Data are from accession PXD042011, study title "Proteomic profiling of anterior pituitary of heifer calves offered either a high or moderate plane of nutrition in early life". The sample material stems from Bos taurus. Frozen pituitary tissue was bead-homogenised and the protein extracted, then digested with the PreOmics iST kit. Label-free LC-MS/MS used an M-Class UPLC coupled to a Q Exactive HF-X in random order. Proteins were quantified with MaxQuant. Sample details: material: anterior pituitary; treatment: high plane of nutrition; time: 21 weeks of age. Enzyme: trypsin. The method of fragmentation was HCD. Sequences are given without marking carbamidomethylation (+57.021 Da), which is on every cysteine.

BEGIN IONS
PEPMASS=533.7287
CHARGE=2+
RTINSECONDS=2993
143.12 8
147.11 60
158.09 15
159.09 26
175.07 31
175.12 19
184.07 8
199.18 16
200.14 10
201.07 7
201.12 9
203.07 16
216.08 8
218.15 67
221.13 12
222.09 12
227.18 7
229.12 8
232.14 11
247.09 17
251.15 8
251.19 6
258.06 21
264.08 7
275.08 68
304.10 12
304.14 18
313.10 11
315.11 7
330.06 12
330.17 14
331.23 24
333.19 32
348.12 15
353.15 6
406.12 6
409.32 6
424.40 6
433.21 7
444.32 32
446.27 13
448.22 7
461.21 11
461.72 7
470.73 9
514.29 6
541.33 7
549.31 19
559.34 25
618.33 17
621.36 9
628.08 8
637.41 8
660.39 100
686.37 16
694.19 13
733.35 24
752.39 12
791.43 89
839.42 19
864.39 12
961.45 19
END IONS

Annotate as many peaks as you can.
147.11 = y1, 333.19 = y2, 448.22 = y3, 618.33 = y5, 733.35 = y6, 864.39 = y7, 203.07 = b2, 175.07 = a2, 159.09 = imm. W

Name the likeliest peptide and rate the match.
#1 DSMDGLDWK [0.99]
Probable second peptide in the scan: NCMTDLLAK/2 at m/z 533.26, with 218.15 = y2, 275.08 = b2, 331.23 = y3, 406.12 = b3, 444.32 = y4, 559.34 = y5, 660.39 = y6, 791.43 = y7